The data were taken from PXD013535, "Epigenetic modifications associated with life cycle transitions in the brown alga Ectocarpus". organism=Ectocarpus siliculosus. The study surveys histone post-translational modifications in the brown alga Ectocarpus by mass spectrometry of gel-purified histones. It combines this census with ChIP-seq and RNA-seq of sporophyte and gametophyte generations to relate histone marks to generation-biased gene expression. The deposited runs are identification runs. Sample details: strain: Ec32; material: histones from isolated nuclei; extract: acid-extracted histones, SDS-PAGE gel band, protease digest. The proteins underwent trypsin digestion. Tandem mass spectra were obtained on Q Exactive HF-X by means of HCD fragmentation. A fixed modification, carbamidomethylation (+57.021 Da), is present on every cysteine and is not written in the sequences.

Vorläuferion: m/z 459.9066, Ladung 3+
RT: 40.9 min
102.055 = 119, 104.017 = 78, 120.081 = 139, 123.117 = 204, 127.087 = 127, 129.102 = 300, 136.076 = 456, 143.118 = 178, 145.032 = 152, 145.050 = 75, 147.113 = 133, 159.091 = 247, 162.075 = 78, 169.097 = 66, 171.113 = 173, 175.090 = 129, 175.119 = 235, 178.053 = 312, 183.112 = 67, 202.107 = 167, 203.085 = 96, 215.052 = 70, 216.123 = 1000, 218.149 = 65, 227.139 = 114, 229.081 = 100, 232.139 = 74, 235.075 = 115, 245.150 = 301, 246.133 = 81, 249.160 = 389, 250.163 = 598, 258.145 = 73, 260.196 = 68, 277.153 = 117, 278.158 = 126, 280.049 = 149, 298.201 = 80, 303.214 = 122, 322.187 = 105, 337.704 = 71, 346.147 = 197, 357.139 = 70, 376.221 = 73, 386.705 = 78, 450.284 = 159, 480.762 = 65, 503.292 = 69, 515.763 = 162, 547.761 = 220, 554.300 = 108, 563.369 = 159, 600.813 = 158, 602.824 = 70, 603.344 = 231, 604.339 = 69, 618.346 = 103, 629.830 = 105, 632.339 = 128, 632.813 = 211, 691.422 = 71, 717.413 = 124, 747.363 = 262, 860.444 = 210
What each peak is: {"y6": 747.363, "y1": 175.119, "y9++": 547.761, "y11++": 632.813, "y7": 860.444, "a2": 143.118, "b2": 171.113, "y9-CH4SO++": 515.763, "y11-CH4SO++": 600.813, "y5": 632.339, "y2": 303.214, "E immonium": 102.055, "y4": 503.292}
Putative peptide: IGLSM(ox)IDEAEKR, 0.99
Modified residues: oxidation on M5
Formula: C57H100N16O21S
Intensity explained: 21%
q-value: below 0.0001
Protein's organism: Ectocarpus siliculosus